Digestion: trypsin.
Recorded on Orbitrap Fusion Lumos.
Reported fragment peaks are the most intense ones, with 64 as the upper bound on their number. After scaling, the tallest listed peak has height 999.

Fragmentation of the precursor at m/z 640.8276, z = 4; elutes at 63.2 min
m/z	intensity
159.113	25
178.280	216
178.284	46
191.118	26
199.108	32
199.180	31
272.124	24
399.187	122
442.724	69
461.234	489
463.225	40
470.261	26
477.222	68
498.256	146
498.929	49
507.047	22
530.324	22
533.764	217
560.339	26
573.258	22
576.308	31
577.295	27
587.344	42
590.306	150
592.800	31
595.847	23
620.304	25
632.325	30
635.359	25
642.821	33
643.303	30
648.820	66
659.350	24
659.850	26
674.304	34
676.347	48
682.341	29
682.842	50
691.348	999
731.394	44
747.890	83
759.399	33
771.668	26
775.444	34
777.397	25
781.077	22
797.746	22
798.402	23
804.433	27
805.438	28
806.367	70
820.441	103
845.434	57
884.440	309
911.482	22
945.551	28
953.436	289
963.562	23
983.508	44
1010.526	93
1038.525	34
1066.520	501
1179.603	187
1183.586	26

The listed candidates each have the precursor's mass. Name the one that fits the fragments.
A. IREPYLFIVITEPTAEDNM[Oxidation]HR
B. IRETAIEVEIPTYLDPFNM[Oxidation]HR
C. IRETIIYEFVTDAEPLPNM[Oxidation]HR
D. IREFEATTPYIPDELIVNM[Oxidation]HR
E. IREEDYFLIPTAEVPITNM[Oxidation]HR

Best fit: E
The number of matched b and y ions is 3 for A, 1 for B, 2 for C, 2 for D and 20 for E.

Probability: 99%
Annotation:
y12++ 691.348
b8 1066.520
y12+++ 461.234
y7 884.440
b7 953.436
b8++ 533.764
b9 1179.603
b9++ 590.306
PTAEV internal 498.256
PTAE internal 399.187
y7-CH4SO 820.441
y13++ 747.890
b6 806.367
y7++ 442.724
b7++ 477.222
y13+++ 498.929
y8 983.508
y5 674.304
a8 1038.525
y11++ 642.821
PT internal 199.108
b5 643.303
y12-H2O++ 682.341
y14++ 804.433
y10 1183.586
y12-CH4SO++ M+1 659.850
b3-H2O++ 191.118
y12-CH4SO++ 659.350
y4 573.258